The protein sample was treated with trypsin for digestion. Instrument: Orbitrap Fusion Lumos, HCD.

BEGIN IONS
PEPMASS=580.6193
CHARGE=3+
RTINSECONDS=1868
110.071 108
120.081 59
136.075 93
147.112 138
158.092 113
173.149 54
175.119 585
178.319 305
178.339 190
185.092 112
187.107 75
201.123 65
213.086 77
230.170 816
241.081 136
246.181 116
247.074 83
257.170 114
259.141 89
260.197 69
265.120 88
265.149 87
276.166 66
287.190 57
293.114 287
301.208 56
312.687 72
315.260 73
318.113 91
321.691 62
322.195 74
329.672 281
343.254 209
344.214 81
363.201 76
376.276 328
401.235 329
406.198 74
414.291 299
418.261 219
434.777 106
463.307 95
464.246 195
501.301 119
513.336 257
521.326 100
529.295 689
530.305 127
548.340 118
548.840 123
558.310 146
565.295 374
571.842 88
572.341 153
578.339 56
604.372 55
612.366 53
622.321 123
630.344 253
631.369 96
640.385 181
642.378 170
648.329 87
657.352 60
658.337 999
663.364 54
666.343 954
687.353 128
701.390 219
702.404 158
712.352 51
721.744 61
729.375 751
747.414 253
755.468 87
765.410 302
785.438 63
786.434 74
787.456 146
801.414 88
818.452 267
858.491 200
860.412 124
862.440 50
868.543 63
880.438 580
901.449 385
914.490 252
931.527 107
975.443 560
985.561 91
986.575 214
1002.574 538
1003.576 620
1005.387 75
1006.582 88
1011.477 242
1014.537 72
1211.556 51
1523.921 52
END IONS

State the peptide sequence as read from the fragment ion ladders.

Since the precursor at m/z 580.6193 has charge 3+, its neutral mass is 1738.836 Da.

Here is the y series, read from the C-terminus and starting from water plus a proton (19.018):
y1 175.119: +156.101 = R
y2 276.166: +101.047 = T
y3 363.201: +87.035 = S
y4 464.246: +101.045 = T
y5 565.295: +101.049 = T
y6 666.343: +101.048 = T
y7 765.410: +99.067 = V
y8 880.438: +115.028 = D
y9 1011.477: +131.039 = M
y11 1211.556: +200.079 = possibly A + E (order not shown)
Final y -> MH+: 528.29 = unidentified residues

b series from the N-terminal end, starting value H+ (1.007):
b1 287.190: +286.183 = G with the terminal +229.16
b2 344.214: +57.024 = G
b3 401.235: +57.021 = G
b4 529.295: +128.060 = Q
b5 658.337: +129.042 = E
b6 729.375: +71.038 = A
b7 860.412: +131.037 = M
b8 975.443: +115.031 = D

The peptide assignment is [TMT6plex]-GGGQEAMDVTTTSTR, for which the calculated mass is 1738.836 Da.

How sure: 0.99
Peak identities:
  175.119 y1
  276.166 y2
  363.201 y3
  464.246 y4
  565.295 y5
  666.343 y6
  765.410 y7
  880.438 y8
  1011.477 y9
  1211.556 y11
  287.190 b1
  344.214 b2
  401.235 b3
  529.295 b4
  658.337 b5
  729.375 b6
  860.412 b7
  975.443 b8
  158.092 y1-NH3
  259.141 y2-NH3
  648.329 y6-H2O
  712.352 b6-NH3
  501.301 a4
  630.344 a5
  318.113 internal AMD
  230.170 cleaved tag